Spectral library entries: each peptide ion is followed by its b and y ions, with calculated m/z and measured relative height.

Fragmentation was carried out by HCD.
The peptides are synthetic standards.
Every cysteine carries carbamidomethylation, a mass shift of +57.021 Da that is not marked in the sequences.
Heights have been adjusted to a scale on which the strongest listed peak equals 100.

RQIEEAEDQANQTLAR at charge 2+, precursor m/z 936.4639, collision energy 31
[971.443,100.0] <b8+>
[901.485,95.1] <y8+>
[527.294,23.0] <b4+>
[175.119,22.0] <y1+>
[1715.819,20.3] <y15+>
[1216.592,20.0] <y11+>
[1345.634,17.8] <y12+>
[856.416,17.3] <b7+>
[656.336,15.6] <b5+>
[1697.809,13.4] <b15+>
[706.824,13.1] <b12++>
[1170.539,12.2] <b10+>
[285.167,10.4] <b2+>
[1284.582,9.2] <b11+>
[1145.555,8.0] <y10+>
[588.346,7.9] <y5+>

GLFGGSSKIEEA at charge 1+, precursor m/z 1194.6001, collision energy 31
[847.467,100.0] <b9+>
[976.510,60.6] <b10+>
[1105.552,37.5] <b11+>
[734.383,35.4] <b8+>
[589.319,24.3] <y5+>
[676.351,24.0] <y6+>
[519.256,19.4] <b6+>
[606.288,14.2] <b7+>
[432.224,12.2] <b5+>
[820.405,10.5] <y8+>

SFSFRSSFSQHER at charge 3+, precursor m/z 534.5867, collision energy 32
[684.326,100.0] <y11++>
[441.220,10.0] <y3+>
[640.810,9.8] <y10++>
[757.860,9.5] <y12++>
[235.108,8.8] <b2+>
[656.311,8.1] <y5+>
[175.119,6.8] <y1+>
[799.373,4.2] <b7+>
[569.279,4.2] <y4+>
[304.162,3.5] <y2+>
[221.114,3.0] <y3++>
[328.659,2.5] <y5++>
[567.276,2.2] <y9++>
[977.444,2.1] <y8+>
[712.341,1.9] <b6+>
[946.442,1.9] <b8+>
[803.379,1.8] <y6+>
[322.140,1.2] <b3+>
[402.193,1.1] <y6++>
[1161.532,1.1] <b10+>
[1033.474,1.0] <b9+>
[890.411,0.9] <y7+>
[625.309,0.8] <b5+>
[517.241,0.7] <b9++>
[489.225,0.5] <y8++>
[1133.545,0.5] <y9+>
[285.143,0.4] <y4++>
[445.709,0.4] <y7++>
[356.674,0.3] <b6++>
[649.799,0.3] <b11++>
[400.190,0.3] <b7++>
[714.321,0.2] <b12++>

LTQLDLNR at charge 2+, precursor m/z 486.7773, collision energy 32
[630.357,100.0] <y5+>
[758.416,86.9] <y6+>
[517.273,72.9] <y4+>
[402.246,48.4] <y3+>
[859.463,32.8] <y7+>
[215.139,22.1] <b2+>
[289.162,16.9] <y2+>
[175.119,13.1] <y1+>
[343.198,6.7] <b3+>
[430.235,4.0] <y7++>
[379.711,2.4] <y6++>
[259.140,1.6] <y4++>
[456.282,0.9] <b4+>
[571.309,0.7] <b5+>
[315.682,0.6] <y5++>

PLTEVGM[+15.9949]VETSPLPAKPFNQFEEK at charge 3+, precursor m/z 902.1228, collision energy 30
[1038.489,100.0] <y8+>
[211.144,91.7] <b2+>
[1334.674,82.1] <y11+>
[441.234,65.0] <b4+>
[667.841,63.3] <y11++>
[1083.033,52.4] <y19++>
[1247.612,35.8] <y22++>
[1132.567,35.7] <y20++>
[312.192,32.0] <b3+>
[981.004,28.0] <y17++>
[147.113,24.8] <y1+>
[540.303,23.2] <b5+>
[866.949,21.9] <y15++>
[816.425,19.8] <y14++>
[744.360,18.5] <b7+>
[1544.811,18.1] <y13+>
[276.155,17.9] <y2+>
[552.266,15.0] <y4+>
[772.909,14.6] <y13++>

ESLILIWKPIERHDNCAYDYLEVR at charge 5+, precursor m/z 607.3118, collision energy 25
[403.230,100.0] <y3+>
[516.314,61.0] <y4+>
[785.391,30.7] <b19+++>
[794.404,29.7] <y6+>
[274.187,29.3] <y2+>
[679.377,29.0] <y5+>
[957.468,14.5] <y7+>
[258.661,12.5] <y4++>
[340.192,11.1] <y5++>
[669.016,6.6] <b16+++>
[1177.583,6.4] <b19++>
[175.119,5.6] <y1+>
[330.166,5.2] <b3+>
[692.695,5.0] <b17+++>
[443.250,3.7] <b4+>
[217.082,2.6] <b2+>
[479.237,2.3] <y7++>
[397.706,2.2] <y6++>
[556.334,2.1] <b5+>
[539.315,2.1] <b13+++>
[839.746,1.9] <b20+++>
[747.049,1.2] <b18+++>
[202.119,0.6] <y3++>

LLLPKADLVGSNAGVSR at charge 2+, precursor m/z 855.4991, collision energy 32
[685.873,100.0] <y14++>
[227.175,43.6] <b2+>
[1370.739,40.2] <y14+>
[747.374,37.8] <y8+>
[1145.591,32.8] <y12+>
[846.443,22.9] <y9+>
[742.415,20.9] <y15++>
[1074.554,20.6] <y11+>
[959.527,18.3] <y10+>
[637.347,13.1] <y13++>
[1273.686,8.2] <y13+>
[690.353,5.8] <y7+>
[340.259,3.4] <b3+>
[603.321,2.9] <y6+>
[262.151,2.8] <y2+>
[175.119,2.8] <y1+>
[636.444,2.7] <b6+>
[1483.823,2.6] <y15+>
[489.278,2.5] <y5+>
[751.471,2.2] <b7+>
[418.241,2.2] <y4+>
[798.957,1.4] <y16++>
[864.555,1.2] <b8+>
[963.624,0.8] <b9+>
[361.219,0.5] <y3+>
[1292.757,0.3] <b13+>
[437.312,0.3] <b4+>
[565.407,0.2] <b5+>

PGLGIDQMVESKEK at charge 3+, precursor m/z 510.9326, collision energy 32
[620.325,100.0] <y5+>
[719.393,89.8] <y6+>
[553.298,50.6] <b6+>
[491.282,48.3] <y4+>
[681.357,45.6] <b7+>
[438.271,38.6] <b5+>
[850.434,38.0] <y7+>
[325.187,30.4] <b4+>
[155.081,27.3] <b2+>
[812.397,19.9] <b8+>
[147.113,18.1] <y1+>
[717.369,15.8] <y13++>
[360.200,14.1] <y6++>
[268.166,13.8] <b3+>
[1093.519,13.4] <y9+>
[276.155,13.1] <y2+>
[632.316,12.5] <y11++>
[404.250,9.8] <y3+>
[547.263,8.5] <y9++>
[688.858,6.0] <y12++>
[425.721,4.9] <y7++>
[978.492,4.6] <y8+>
[603.805,4.2] <y10++>
[246.145,3.6] <y4++>
[911.466,2.8] <b9+>
[1263.625,2.2] <y11+>
[310.666,2.1] <y5++>
[489.750,1.8] <y8++>

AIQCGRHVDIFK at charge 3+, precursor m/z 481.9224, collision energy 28
[630.319,100.0] <y10++>
[566.290,35.4] <y9++>
[147.113,29.9] <y1+>
[686.861,16.7] <y11++>
[185.128,11.6] <b2+>
[294.181,9.8] <y2+>
[407.265,9.4] <y3+>
[519.251,8.3] <b9++>
[575.793,7.8] <b10++>
[522.292,3.4] <y4+>
[486.275,3.1] <y8++>
[204.136,1.8] <y3++>

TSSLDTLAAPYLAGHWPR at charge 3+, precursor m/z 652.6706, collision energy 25
[619.825,100.0] <y11++>
[784.404,93.6] <y14++>
[584.307,74.7] <y10++>
[884.462,61.8] <y16++>
[548.788,60.4] <y9++>
[726.891,54.6] <y13++>
[189.087,48.4] <b2+>
[676.367,45.7] <y12++>
[1096.569,40.8] <y9+>
[840.946,27.7] <y15++>
[276.119,16.6] <b3+>
[652.331,16.2] <y5+>
[504.230,15.3] <b5+>
[723.369,13.2] <y6+>
[272.172,10.2] <y2+>
[1167.606,9.9] <y10+>
[458.251,8.2] <y3+>
[927.979,7.7] <y17++>
[1238.643,6.7] <y11+>
[389.203,6.0] <b4+>
[836.453,5.7] <y7+>
[605.278,4.4] <b6+>
[718.362,4.1] <b7+>
[595.310,4.1] <y4+>
[999.516,3.1] <y8+>
[789.399,2.8] <b8+>
[418.730,1.9] <y7++>
[860.436,1.5] <b9+>
[175.119,1.3] <y1+>
[298.159,1.3] <y4++>
[362.188,1.2] <y6++>
[326.669,1.0] <y5++>
[500.262,1.0] <y8++>
[957.489,0.4] <b10+>
[1351.727,0.4] <y12+>
[1120.552,0.3] <b11+>